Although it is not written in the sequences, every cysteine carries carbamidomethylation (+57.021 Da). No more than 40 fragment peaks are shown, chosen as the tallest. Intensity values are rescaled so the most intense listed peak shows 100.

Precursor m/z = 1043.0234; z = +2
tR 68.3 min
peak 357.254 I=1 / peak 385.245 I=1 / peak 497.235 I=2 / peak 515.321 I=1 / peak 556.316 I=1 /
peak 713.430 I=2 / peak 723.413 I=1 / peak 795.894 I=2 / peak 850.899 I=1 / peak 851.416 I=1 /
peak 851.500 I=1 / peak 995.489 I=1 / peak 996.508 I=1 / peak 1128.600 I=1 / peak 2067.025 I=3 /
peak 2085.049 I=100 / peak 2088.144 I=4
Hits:
  GTLLTSEECLMHPTIQVR	low
Peaks accounted for:
peak 357.254 I=1 unassigned / peak 385.245 I=1 b4 / peak 497.235 I=2 unassigned / peak 515.321 I=1 y4 / peak 556.316 I=1 unassigned /
peak 713.430 I=2 y6 / peak 723.413 I=1 unassigned / peak 795.894 I=2 unassigned / peak 850.899 I=1 y14(2+) / peak 851.416 I=1 unassigned /
peak 851.500 I=1 unassigned / peak 995.489 I=1 unassigned / peak 996.508 I=1 unassigned / peak 1128.600 I=1 unassigned / peak 2067.025 I=3 unassigned /
peak 2085.049 I=100 parent / peak 2088.144 I=4 unassigned

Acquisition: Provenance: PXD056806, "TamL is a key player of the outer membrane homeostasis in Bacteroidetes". Species sampled: Flavobacterium johnsoniae. The sample: medium: CYE medium. Digestion: trypsin. The instrument in this experiment was timsTOF Pro.